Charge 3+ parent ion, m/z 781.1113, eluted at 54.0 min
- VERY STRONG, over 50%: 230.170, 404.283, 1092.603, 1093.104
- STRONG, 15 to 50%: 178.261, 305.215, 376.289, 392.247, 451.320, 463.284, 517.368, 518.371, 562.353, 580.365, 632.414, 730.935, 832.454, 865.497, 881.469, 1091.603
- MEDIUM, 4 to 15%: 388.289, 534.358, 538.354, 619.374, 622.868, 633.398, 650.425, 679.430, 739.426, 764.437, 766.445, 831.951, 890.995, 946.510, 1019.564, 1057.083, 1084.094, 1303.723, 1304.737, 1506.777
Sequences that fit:
#1 [+304.2071]-SAVGFDYK[+304.2071]GEVEK[+304.2071] 99%
PTMs: a TMTpro tag on the N-terminus, a TMTpro tag on K8 and a TMTpro tag on K13; Calculated monoisotopic mass: 2340.3147 Da; Mass error: -1.1 ppm; Bonds covered: 10 of 12; Neutral mass: 2340.312 Da; Order not fixed by the main ion series: Y7-K8, G9-E10
Ion assignments: 305.215 [whole tag] | 392.247 [b1] | 451.320 [y1] | 463.284 [b2] | 534.358 [a3] | 562.353 [b3] | 580.365 [y2] | 619.374 [b4] | 679.430 [y3] | 730.935 [y7 2+] | 766.445 [b5] | 831.951 [b10 2+] | 832.454 [b10 2+ isotope] | 865.497 [y5] | 881.469 [b6]

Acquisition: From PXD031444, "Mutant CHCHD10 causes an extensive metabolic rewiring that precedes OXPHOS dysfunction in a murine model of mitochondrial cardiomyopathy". Species: Mus musculus. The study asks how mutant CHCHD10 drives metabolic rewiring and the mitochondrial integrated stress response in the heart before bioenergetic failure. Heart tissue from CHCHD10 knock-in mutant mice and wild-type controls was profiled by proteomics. Sample details: material: heart. Protease used: trypsin. The fragmentation method was HCD, and the measurements were made on Orbitrap Fusion Lumos.